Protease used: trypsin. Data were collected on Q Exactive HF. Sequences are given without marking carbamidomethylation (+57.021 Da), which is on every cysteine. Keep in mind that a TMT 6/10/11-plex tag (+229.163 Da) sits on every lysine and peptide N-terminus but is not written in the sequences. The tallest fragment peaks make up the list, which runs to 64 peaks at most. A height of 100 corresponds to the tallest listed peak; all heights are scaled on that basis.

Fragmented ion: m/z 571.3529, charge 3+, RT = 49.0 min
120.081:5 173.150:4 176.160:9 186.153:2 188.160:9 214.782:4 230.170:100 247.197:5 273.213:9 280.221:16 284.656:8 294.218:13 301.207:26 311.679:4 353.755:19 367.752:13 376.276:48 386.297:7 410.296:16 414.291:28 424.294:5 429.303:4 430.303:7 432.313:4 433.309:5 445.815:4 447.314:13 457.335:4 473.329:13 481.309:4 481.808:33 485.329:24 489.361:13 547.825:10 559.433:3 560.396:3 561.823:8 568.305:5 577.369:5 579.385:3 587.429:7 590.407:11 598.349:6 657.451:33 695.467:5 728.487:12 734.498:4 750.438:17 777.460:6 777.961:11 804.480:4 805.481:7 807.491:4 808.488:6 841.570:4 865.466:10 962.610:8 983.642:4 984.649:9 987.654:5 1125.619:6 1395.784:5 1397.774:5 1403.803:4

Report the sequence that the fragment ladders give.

The precursor ion (m/z 571.3529, charge 3+) has a neutral mass of 1711.037 Da.

y ions: C-terminus first, starting mass water plus a proton (19.018):
y1 376.276: +357.258 = K(+229.16)
y2 489.361: +113.085 = L/I
y3 590.407: +101.046 = T
y4 750.438: +160.031 = C(+57.02)
y5 865.466: +115.028 = D
y7 1125.619: +260.153 = perhaps F + L/I (order unknown)
Subtract the last y ion from the whole peptide (MH+): 586.43 = K(+229.16) with the terminal +229.16

Beginning at a proton (1.007), read the b ions from the N-terminus:
b1 587.429: +586.422 = K(+229.16) with the terminal +229.16
b2 734.498: +147.069 = F
b4 962.610: +228.112 = perhaps D + L/I, or E + V, or M + P (order unknown)

Across the two ladders, b 734.498 to the complement of y 865.466: 113.09 = L/I

So the match is KFIDCTLK, and its mass works out to 1711.031 Da. The masses do not tell L from I, so that choice is not read from the ladders.

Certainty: 0.99
Peak identities: 120.08: Imm-F, 230.17: intact tag, 294.22: b1++, 367.75: b2++, 376.28: y1+, 424.29: b3++, 481.81: b4++, 489.36: y2+, 559.43: a1+, 561.82: b5++, 587.43: b1+, 590.41: y3+, 734.50: b2+, 750.44: y4+, 865.47: y5+, 962.61: b4+, 1125.62: y7+